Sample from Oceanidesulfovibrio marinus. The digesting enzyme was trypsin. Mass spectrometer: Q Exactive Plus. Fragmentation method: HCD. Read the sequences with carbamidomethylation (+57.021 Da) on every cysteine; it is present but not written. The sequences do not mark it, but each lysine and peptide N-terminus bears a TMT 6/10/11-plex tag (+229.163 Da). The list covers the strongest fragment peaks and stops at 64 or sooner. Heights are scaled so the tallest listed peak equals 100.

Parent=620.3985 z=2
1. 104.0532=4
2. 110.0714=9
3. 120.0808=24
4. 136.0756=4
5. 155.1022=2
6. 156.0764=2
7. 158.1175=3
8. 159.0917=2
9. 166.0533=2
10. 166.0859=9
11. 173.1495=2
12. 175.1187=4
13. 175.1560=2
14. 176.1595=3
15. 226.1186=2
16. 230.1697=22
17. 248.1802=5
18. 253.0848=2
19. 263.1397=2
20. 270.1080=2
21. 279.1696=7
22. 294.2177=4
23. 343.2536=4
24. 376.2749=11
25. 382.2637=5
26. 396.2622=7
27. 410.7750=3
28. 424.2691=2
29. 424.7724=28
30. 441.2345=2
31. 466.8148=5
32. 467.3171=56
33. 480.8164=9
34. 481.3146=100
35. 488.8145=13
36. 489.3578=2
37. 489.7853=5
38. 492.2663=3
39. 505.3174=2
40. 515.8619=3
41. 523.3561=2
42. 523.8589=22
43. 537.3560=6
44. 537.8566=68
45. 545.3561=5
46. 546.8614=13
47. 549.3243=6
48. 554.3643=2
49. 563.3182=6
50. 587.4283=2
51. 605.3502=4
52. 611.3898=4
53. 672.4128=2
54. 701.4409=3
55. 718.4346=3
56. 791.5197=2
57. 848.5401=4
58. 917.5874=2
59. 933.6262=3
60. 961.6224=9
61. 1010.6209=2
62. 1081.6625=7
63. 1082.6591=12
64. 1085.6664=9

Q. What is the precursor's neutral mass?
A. Neutral mass = 2 × (m/z − 1.00728) = 1238.782 Da.

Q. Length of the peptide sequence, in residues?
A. Residues: 7.

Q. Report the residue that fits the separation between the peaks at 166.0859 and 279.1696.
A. Peak-to-peak difference 113.0837; matches leucine or isoleucine (L/I), residue mass 113.0841.

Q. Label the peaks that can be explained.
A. b5 2+ (481.3146), b6 2+ (537.8566), b4 2+ (424.7724), immonium F (120.0808), cleaved tag (230.1697), b5 (961.6224), y1 (166.0859), y2 (279.1696), precursor-H2O 2+ (611.3898), b4 (848.5401), a5 (933.6262), b1 (587.4283), b3 (791.5197)

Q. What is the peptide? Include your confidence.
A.
1. KGFGLIF	high, 90%

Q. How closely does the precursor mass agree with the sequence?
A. Referenced to the computed m/z of 620.3969, the error is +2.6 ppm.

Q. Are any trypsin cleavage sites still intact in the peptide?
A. 1 missed: after K1.